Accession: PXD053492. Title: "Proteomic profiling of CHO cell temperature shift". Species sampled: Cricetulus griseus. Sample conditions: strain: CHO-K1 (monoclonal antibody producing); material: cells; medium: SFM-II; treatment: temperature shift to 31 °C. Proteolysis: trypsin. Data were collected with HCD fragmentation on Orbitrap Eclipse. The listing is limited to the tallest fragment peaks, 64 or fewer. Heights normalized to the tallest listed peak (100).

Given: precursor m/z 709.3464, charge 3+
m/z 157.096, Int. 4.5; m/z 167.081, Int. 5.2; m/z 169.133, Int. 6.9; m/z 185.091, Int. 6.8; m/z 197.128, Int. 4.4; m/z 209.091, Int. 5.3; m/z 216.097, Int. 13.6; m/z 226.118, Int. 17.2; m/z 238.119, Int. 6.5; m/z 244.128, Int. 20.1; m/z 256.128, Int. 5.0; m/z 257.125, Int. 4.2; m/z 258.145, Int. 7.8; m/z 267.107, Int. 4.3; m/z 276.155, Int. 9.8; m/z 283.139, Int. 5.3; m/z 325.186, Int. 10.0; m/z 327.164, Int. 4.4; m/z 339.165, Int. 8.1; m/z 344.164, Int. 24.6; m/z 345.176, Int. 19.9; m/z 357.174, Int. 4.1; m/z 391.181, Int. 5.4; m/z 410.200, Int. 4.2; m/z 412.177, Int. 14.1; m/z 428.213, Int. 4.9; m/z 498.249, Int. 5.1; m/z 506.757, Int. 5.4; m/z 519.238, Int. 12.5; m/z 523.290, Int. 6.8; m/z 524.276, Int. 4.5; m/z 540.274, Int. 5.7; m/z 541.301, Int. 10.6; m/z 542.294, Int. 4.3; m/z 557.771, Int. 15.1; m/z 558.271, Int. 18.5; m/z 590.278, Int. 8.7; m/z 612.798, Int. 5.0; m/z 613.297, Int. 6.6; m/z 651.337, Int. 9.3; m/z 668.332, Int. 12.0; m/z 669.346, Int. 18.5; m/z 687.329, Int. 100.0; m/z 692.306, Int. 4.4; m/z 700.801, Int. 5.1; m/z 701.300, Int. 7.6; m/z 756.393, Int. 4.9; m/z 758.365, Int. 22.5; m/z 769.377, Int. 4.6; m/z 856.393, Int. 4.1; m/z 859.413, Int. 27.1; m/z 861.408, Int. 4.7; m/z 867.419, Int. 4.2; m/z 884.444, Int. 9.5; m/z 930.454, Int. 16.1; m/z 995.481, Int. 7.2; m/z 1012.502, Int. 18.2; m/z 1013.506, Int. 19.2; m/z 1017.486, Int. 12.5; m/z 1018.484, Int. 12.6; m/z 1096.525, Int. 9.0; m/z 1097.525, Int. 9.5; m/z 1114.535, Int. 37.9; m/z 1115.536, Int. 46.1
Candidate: DKTPVQSQQPSATAPAGADEK
Posterior probability: 99%
Runners-up: none found
Modified residues: none
Theoretical neutral mass: 2125.0287 Da
Error: -5.3 ppm
Measured neutral mass: 2125.017 Da
Matched peaks: {"internal-PS-CO": 157.096, "internal-PS-H2O": 167.081, "internal-PV-CO": 169.133, "internal-PS": 185.091, "internal-PV": 197.128, "internal-QS": 216.097, "b2-H2O": 226.118, "internal-PSA-H2O": 238.119, "b2": 244.128, "internal-PSA": 256.128, "internal-QQ": 257.125, "y2-H2O": 258.145, "y2": 276.155, "internal-PVQ": 325.186, "b3-H2O": 327.164, "y7²⁺": 344.164, "b3": 345.176, "internal-PSAT": 357.174, "y3": 391.181, "internal-PSATA": 428.213, "b9²⁺": 506.757, "y5": 519.238, "b5-H2O": 523.290, "internal-PVQSQ": 540.274, "b5": 541.301, "y12²⁺": 557.771, "y12²⁺ isotope": 558.271, "y6": 590.278, "y13-H2O²⁺": 612.798, "y13-H2O²⁺ isotope": 613.297, "b6-H2O": 651.337, "internal-PVQSQQ": 668.332, "y7": 687.329, "b7": 756.393, "y8": 758.365, "y9": 859.413, "b8-NH3": 867.419, "b8": 884.444, "y10": 930.454, "b9-NH3": 995.481, "b9": 1012.502, "b9 isotope": 1013.506, "y11": 1017.486, "y11 isotope": 1018.484, "y12-H2O": 1096.525, "y12-H2O isotope": 1097.525, "y12": 1114.535, "y12 isotope": 1115.536}